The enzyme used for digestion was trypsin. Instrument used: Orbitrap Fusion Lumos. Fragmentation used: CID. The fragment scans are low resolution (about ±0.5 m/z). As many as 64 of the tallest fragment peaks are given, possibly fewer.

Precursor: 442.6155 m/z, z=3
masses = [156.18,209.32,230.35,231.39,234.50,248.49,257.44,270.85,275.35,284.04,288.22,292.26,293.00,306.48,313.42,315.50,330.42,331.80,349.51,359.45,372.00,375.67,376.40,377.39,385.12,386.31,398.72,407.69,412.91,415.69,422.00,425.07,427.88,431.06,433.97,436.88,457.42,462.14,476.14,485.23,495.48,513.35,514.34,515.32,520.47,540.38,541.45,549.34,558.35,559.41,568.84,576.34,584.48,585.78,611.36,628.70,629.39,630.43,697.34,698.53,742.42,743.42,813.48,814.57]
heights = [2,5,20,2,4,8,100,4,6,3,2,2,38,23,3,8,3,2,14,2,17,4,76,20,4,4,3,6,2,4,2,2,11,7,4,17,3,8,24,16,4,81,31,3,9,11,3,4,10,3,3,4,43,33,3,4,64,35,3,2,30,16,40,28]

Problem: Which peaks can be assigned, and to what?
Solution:
376.40,y1 +K(+229.16)
513.35,y2 +H
257.44,y2^2
520.47,y7^2
813.48,b6
476.14,b7^2 +H
436.88,precursor-H2O^3
377.39,y1+i

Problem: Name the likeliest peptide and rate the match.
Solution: (+229.16)-GLNSLVHK(+229.16)
Match confidence: good

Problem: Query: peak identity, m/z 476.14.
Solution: The signal at m/z 476.14 is annotated b7^2: the first 7 residues (GLNSLVH), charge 2+.

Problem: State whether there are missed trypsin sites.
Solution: It has none.

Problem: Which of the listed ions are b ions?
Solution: b6 and b7.

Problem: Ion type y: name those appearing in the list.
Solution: y1, y2 and y7.